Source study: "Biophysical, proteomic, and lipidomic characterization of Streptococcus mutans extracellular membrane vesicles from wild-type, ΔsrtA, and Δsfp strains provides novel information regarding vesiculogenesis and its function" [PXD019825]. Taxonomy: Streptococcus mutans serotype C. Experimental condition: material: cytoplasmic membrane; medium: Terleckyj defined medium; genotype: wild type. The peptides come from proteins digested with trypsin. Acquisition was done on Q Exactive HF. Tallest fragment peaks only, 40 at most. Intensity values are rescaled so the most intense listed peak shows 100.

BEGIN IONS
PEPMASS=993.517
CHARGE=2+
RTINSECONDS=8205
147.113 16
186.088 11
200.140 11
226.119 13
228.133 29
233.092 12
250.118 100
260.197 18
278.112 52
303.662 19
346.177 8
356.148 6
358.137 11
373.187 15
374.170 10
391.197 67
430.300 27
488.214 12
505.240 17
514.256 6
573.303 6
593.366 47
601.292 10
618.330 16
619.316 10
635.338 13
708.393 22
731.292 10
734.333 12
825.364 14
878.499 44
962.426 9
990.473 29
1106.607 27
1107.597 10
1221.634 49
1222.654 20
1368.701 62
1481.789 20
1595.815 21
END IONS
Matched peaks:
250.118  a2
391.197  b3
1368.701  y12
278.112  b2
1221.634  y11
593.366  y5
878.499  y8
228.133  int. LN
430.300  y4
1106.607  y10
708.393  y6
1595.815  y14
1481.789  y13
260.197  y2
505.240  b4
618.330  b5
147.113  y1
373.187  b3-H2O
488.214  b4-NH3
200.140  int. LN-CO
374.170  b3-NH3
601.292  b5-NH3
Top candidate: NYLNLFDIDGLDYGLIK (99%)
PTMs: none
Calculated monoisotopic mass: 1985.0146 Da
Explained intensity: 76%
Bonds covered: 12 of 16
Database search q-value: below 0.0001
Protein's organism: Streptococcus mutans
Observed mass: 1985.019 Da
Order not fixed by the main ion series: N1-Y2, I8-D9, G10-L11, G14-L15